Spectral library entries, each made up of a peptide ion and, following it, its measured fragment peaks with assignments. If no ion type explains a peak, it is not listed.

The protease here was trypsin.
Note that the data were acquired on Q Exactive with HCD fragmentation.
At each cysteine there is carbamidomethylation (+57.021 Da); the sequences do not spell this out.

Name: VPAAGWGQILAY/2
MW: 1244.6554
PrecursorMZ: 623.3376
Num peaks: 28
86.0972 100 L/I immonium
101.0715 9 Q immonium
129.0661 4 internal AG
136.0760 22 Y immonium
157.1339 6 internal LA-CO
159.0920 5 W immonium
169.1338 3 a2
182.0816 46 y1
185.1286 5 internal LA
186.0875 5 internal GQ
197.1289 5 b2
199.1808 5 internal IL-CO
227.1758 2 internal IL
240.1346 4 internal PAA
244.1078 3 internal GW
253.1185 16 y2
297.1565 3 internal PAAG
396.2250 2 b5
483.2369 7 internal PAAGW
540.2575 3 internal PAAGWG
554.3079 3 a6
582.3044 8 b6
639.3239 5 b7
739.3863 3 a8
749.3718 3 b8-H2O
750.3580 3 b8-NH3
767.3842 33 b8
880.4674 15 b9
Probability: 99%